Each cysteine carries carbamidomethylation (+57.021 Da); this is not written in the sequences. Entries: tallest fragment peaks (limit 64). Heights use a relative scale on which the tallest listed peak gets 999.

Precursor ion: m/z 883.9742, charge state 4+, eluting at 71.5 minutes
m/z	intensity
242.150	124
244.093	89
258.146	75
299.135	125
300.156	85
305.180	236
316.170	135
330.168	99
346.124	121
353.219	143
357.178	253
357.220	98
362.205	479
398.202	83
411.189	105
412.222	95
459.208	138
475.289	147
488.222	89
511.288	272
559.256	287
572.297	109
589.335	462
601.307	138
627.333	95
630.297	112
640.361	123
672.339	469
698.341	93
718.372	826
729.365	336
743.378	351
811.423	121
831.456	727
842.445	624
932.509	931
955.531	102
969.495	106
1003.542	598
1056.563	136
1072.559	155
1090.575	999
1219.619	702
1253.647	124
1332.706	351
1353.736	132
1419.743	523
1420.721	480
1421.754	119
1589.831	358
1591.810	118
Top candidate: AMLQDIAVLTGGTVISEEIGLSLESATLENLGSAK picked at isotope +2
Certainty: near certain
Runners-up: none
Mods: none; Calculated mass: 3529.8437 Da; Explained intensity: 79%; Stretches of unproven order: A1-L3, Q4-D5, T10-I19, G20-L21, S33-K35
Labelled peaks: 242.150 = int(LQ), 244.093 = int(QD), 258.146 = int(GTV), 300.156 = int(DIA), 305.180 = y3, 316.170 = b3, 330.168 = int(ISE), 346.124 = int(SEE), 357.178 = int(LQD), 362.205 = y4, 459.208 = int(ISEE), 475.289 = y5, 488.222 = int(MLQD), 559.256 = b5, 589.335 = y6, 601.307 = y12-H2O++, 672.339 = b6, 718.372 = y7, 743.378 = b7, 831.456 = y8, 842.445 = b8, 932.509 = y9, 955.531 = b9, 1003.542 = y10, 1072.559 = y11-H2O, 1090.575 = y11, 1219.619 = y12, 1253.647 = b13-H2O, 1332.706 = y13, 1419.743 = y14, 1421.754 = y29-NH3++, 1589.831 = y16

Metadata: Peptides were produced with trypsin as the protease. The spectra were recorded on Q Exactive.